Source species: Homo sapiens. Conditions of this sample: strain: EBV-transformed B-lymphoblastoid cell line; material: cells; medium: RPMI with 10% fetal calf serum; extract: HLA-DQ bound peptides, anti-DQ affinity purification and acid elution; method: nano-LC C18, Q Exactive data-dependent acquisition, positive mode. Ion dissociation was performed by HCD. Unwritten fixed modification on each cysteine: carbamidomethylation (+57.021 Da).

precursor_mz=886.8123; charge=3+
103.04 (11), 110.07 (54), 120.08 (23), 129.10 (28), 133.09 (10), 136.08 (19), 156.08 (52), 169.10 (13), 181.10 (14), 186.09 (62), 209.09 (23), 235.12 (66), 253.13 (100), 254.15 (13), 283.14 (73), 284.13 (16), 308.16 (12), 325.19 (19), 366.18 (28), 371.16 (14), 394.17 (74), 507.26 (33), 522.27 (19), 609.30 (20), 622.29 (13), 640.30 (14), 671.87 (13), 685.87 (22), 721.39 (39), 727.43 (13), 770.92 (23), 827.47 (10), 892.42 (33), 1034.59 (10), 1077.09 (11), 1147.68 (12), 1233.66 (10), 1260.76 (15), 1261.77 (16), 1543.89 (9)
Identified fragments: y(1) at 156.08 | y(2) at 253.13 | y(5) at 522.27 | y(6) at 609.30 | y(9) at 892.42 | b(2) at 209.09 | b(4) at 394.17 | b(5) at 507.26 | b(12)^2 at 685.87 | b(13)^2 at 721.39 | b(14)^2 at 770.92 | b(15)^2 at 827.47 | y(2)-H2O at 235.12 | a(2) at 181.10 | a(4) at 366.18 | int(PA) at 169.10 | int(GQ) at 186.09 | int(PGQ) at 283.14 | int(PAD) at 284.13 | int(PADS) at 371.16 | int(PFNVIR) at 727.43 | H immonium at 110.07 | F immonium at 120.08
Potential peptides:
1. (-17.03)-QPGQLPFNVIRHAVLLPADSPTAPH - 99%
Modified residues: cyclisation to pyroglutamate on the N-terminus
Molecular formula: C122H188N34O33
Calculated monoisotopic mass: 2657.4078 Da
Matched intensity: 78%
Protein's organism: Homo sapiens
Measured neutral mass: 2657.415 Da
Order not shown by the fragments: Q1-P2, G3-Q4, P6-H12, P17-D19, P21-A23